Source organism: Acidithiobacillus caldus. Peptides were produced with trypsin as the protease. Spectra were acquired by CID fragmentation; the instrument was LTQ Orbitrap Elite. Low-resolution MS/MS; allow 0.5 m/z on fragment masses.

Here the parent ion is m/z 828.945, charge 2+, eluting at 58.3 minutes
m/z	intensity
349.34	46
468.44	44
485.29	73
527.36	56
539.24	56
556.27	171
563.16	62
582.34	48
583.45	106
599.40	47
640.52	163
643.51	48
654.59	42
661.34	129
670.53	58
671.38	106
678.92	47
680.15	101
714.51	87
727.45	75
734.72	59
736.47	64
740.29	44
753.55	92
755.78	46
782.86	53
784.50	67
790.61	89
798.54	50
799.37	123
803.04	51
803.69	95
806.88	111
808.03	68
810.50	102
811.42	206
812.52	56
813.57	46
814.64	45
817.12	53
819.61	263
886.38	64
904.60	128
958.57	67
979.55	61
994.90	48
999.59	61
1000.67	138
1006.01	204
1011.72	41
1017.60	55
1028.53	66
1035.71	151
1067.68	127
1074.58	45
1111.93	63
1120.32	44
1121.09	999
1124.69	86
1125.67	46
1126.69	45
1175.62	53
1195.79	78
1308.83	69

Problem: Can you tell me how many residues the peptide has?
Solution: A total of 14 residues.

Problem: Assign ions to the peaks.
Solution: 583.45: y5, 640.52: y6 +G, 803.69: y7 +Y, 904.60: y8 +T, 1067.68: y9 +Y, 1195.79: y10 +Q, 1308.83: y11 +L, 349.34: b3 +NAY, 753.55: b6 +LQY, 1017.60: b8 +TY, 1074.58: b9 +G, 468.44: y4-H2O, 736.47: b6-NH3, 999.59: b8-H2O

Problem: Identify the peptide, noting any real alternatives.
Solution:
  NAYLQYTYGPVVLR | firm

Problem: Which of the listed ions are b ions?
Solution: b3, b6, b8 and b9.

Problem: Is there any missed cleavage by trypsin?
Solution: Missed cleavages: none.